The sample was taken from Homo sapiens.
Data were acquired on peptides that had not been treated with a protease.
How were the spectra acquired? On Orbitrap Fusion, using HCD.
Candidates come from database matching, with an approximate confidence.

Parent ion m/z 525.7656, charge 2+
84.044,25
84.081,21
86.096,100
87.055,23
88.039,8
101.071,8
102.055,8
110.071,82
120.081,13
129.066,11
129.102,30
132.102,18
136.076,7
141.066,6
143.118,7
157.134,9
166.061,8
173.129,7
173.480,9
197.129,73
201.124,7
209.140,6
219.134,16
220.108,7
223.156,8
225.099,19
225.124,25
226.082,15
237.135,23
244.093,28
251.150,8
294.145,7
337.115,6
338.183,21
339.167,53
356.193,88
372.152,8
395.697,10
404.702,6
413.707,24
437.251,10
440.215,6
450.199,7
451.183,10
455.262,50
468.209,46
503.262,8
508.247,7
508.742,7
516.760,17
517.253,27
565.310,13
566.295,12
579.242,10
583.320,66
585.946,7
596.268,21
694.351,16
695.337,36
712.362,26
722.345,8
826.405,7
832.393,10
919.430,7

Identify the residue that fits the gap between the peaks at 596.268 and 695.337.
The peaks are 99.069 apart, matching valine (V) with residue mass 99.068.

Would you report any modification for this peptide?
Yes. On the peptide: cyclisation to pyroglutamate on the N-terminus.

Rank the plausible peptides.
(pyro)-QLNEQVHSL - secure, 99%

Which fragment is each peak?
Imm-L/I = 86.096, y3 = 356.193, Imm-H = 110.071, a2 = 197.129, y5 = 583.320, b3 = 339.167, y4 = 455.262, b4 = 468.209, b6 = 695.337, int NE = 244.093, parent-NH3++ = 517.253, y6 = 712.362, a1 = 84.044, b2 = 225.124, y7++ = 413.707, Imm-N = 87.055, int VH = 237.135, y3-H2O = 338.183, b5 = 596.268, int HS = 225.099, y1 = 132.102, parent-H2O++ = 516.760, y2 = 219.134, y6-H2O = 694.351, int NE-H2O = 226.082, y5-H2O = 565.310, y5-NH3 = 566.295, b7 = 832.393, b4-NH3 = 451.183, y4-H2O = 437.251, b5-NH3 = 579.242, int NEQ = 372.152, Imm-E = 102.055, Imm-Q = 101.071, y2-H2O = 201.124, y7 = 826.405, b4-H2O = 450.199, b8 = 919.430, int VH-CO = 209.140, y7-H2O++ = 404.702, a4 = 440.215

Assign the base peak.
At m/z 86.096: Imm-L/I, corresponding to the immonium ion of leucine or isoleucine.

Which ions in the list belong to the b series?
b2, b3, b4, b5, b6, b7 and b8.